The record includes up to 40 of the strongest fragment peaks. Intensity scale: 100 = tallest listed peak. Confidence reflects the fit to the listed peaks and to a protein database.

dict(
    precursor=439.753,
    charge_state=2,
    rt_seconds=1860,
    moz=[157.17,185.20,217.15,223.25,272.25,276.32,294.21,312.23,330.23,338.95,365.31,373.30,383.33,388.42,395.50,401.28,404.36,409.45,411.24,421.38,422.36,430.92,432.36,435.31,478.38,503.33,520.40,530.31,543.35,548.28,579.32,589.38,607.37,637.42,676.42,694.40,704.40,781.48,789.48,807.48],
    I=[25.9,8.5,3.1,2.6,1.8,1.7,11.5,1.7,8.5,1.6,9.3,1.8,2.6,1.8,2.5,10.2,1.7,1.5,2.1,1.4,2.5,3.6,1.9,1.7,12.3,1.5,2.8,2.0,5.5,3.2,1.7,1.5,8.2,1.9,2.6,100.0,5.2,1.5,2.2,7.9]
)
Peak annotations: 157.17 = a2; 185.20 = b2; 294.21 = y2; 365.31 = y3; 383.33 = b4-H2O; 401.28 = b4; 430.92 = precursor-H2O²⁺; 478.38 = y4; 607.37 = y5; 676.42 = y6-H2O; 694.40 = y6; 704.40 = a7; 789.48 = y7-H2O; 807.48 = y7
Candidate: ALSELAFK
Confidence in the match: 99%
PTMs: none | Formula: C41H67N9O12 | Intensity explained: 77% | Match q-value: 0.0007 | Observed mass: 877.491 Da

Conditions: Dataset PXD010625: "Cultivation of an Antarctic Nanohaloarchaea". Sample details: run type: fraction series; organism: Candidatus Nanohaloarchaeum antarcticus with Halorubrum lacusprofundi (enrichment co-culture); material: cells (whole cell protein extract); extract: SDS-PAGE gel slice, in-gel trypsin digest; fraction: gel slice below 52 kDa. Protein digestion was performed with trypsin. Measurements were performed with Orbitrap Fusion Lumos as the instrument. Low-resolution MS/MS; allow 0.5 m/z on fragment masses.